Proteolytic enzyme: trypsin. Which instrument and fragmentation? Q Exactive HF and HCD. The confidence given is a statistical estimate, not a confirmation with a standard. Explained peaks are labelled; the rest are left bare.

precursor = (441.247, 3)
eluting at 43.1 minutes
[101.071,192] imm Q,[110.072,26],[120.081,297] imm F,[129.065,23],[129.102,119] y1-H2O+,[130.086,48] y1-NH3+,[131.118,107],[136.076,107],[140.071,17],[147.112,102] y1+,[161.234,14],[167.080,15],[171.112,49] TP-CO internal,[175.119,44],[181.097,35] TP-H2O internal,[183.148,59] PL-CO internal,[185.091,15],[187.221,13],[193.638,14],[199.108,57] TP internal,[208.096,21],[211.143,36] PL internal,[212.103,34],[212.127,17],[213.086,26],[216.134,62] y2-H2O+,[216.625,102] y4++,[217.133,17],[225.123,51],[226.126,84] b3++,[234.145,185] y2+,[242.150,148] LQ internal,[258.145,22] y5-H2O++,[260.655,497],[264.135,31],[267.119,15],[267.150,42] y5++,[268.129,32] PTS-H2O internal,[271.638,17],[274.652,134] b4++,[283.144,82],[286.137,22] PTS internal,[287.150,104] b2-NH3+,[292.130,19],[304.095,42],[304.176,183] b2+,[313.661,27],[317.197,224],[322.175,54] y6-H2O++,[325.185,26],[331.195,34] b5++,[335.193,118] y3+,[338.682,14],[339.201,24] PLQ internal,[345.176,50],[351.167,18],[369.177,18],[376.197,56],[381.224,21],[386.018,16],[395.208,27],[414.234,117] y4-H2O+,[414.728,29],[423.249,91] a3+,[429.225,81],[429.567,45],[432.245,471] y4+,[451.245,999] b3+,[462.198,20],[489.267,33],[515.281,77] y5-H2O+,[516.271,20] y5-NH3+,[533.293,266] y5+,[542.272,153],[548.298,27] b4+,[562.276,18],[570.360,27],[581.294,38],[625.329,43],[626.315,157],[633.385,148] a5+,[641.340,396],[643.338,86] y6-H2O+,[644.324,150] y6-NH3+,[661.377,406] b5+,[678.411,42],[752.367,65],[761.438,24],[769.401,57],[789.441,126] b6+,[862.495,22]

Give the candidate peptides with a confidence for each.
FRFPLQTPTSK 0.99

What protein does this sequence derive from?
asparagine synthase (glutamine-hydrolyzing) (SAMN05192540_2099, A0A1H4NY96, Maribacter dokdonensis), residues 483 to 493; it is shared, with other genes numbering 1.

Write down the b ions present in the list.
b2, b3, b4, b5 and b6.